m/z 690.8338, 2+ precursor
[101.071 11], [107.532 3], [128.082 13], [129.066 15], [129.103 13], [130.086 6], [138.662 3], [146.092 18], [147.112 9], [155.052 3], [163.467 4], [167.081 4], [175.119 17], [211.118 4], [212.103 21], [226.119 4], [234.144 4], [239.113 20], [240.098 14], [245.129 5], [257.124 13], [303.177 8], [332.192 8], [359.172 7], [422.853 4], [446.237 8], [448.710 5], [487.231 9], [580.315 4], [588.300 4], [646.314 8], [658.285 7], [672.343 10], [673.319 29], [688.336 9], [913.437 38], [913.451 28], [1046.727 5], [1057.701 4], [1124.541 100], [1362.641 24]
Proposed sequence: QQPNPQQEQQR
Estimated confidence: 0.99
Modifications: none
Precursor mass error: -0.8 ppm
Explained intensity: 48%
Bonds covered: 5 of 10
Protein match: Non-POU domain-containing octamer-binding protein isoform X1 (nono, A0AC58JHG1)
Residues: 19-29
Protein's organism: Danio rerio
Precursor neutral mass: 1379.653 Da
Annotated peaks: y9 at 1124.541; y7 at 913.451; PN internal at 212.103; b2-H2O at 239.113; y1 at 175.119; b2-NH3 at 240.098; b2 at 257.124; a1 at 101.071; y5 at 688.336; y2 at 303.177; y7-NH3++ at 448.710; QP internal at 226.119

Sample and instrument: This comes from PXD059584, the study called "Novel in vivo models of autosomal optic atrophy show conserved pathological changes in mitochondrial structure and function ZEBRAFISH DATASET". The sample was prepared from Danio rerio. Sample conditions: material: larval heads. For digestion, trypsin was used. Instrument: Q Exactive. Fragment m/z values are singly charged equivalents where a charge could be assigned, and as recorded otherwise.